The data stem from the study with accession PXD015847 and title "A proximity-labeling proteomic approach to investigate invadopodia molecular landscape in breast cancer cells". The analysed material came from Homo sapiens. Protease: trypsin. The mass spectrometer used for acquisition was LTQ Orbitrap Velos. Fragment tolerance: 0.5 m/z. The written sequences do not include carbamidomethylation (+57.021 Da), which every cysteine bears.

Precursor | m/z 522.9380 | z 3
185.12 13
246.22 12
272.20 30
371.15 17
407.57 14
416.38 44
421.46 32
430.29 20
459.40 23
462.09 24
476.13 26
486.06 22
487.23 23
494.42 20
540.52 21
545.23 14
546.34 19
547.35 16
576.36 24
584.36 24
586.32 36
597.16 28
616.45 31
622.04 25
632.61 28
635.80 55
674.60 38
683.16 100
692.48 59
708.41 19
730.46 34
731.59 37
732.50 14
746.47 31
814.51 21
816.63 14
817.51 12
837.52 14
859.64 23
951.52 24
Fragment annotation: 246.22 -> y2; 416.38 -> y4; 616.45 -> y6; 730.46 -> y7; 859.64 -> y8; 430.29 -> y8²⁺; 683.16 -> y12²⁺; 545.23 -> b5; 708.41 -> b6; 837.52 -> b7; 951.52 -> b8; 576.36 -> b10²⁺; 421.46 -> y8-H2O²⁺; 731.59 -> y13-H2O²⁺; 185.12 -> b2-H2O
Best hit: SN[+0.9840]DKVYENVTGLVK (confidence 80%)
Observed mass: 1565.792 Da